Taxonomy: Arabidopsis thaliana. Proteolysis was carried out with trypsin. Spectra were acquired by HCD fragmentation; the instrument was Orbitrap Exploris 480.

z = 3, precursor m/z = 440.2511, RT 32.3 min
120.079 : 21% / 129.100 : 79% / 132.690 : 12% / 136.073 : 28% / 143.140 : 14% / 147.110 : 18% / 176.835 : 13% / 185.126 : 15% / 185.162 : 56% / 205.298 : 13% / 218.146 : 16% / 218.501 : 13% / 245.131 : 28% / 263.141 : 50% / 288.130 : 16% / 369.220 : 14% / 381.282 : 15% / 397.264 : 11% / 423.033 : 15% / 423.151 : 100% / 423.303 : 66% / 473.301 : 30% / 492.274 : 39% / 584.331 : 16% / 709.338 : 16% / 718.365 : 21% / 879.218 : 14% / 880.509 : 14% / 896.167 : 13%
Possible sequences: {"KYVTPEQALAAK": "90%"}
Calculated monoisotopic mass: 1317.7293 Da
Precursor mass error: +1.7 ppm
Share of listed intensity explained: 32%
Bonds covered: 5 of 11
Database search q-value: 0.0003
Measured neutral mass: 1317.731 Da
Stretches of unproven order: K1-T4, P5-E6, A8-A10
Explained peaks: y1-H2O at 129.10; immonium Y at 136.07; y1 at 147.11; y2 at 218.15; y5 at 473.30; b4 at 492.27; y6-NH3 at 584.33; b6 at 718.37